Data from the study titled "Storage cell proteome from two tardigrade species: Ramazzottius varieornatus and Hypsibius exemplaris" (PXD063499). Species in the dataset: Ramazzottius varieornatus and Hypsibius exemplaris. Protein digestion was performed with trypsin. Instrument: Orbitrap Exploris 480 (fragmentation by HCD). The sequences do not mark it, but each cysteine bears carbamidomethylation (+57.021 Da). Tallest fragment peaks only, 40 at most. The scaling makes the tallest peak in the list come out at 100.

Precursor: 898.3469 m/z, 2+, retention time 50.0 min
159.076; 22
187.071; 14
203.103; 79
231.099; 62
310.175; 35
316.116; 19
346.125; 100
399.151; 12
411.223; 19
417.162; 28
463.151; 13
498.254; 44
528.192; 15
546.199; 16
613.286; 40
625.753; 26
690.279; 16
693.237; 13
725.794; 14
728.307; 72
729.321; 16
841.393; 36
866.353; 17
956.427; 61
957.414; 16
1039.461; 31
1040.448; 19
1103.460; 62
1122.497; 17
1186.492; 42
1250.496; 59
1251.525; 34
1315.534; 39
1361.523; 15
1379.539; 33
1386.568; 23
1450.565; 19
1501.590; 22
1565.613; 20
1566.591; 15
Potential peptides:
- TEDAEM[Oxidation]M[Oxidation]DLDDSTYK 99%
Monoisotopic mass: 1794.6812 Da
Precursor error: -1.1 ppm
Explained intensity: 89%
Cleavages seen: 12 of 14
Organism: Ramazzottius varieornatus
Stretches of unproven order: T1-E2, Y14-K15
Explained peaks: 310.175 y2 | 411.223 y3 | 498.254 y4 | 613.286 y5 | 728.307 y6 | 841.393 y7 | 956.427 y8 | 1103.460 y9 | 1250.496 y10 | 625.753 y10²⁺ | 1379.539 y11 | 690.279 y11²⁺ | 1450.565 y12 | 725.794 y12²⁺ | 1565.613 y13 | 231.099 b2 | 346.125 b3 | 417.162 b4 | 546.199 b5 | 693.237 b6 | 1039.461 y9-CH4SO | 1186.492 y10-CH4SO | 1315.534 y11-CH4SO | 1361.523 y11-H2O | 1386.568 y12-CH4SO | 399.151 b4-H2O | 528.192 b5-H2O | 203.103 a2 | 866.353 parent-CH4SO²⁺ | 159.076 int. DA-CO | 187.071 int. DA | 316.116 int. EDA | 463.151 int. DAEM[Oxidation]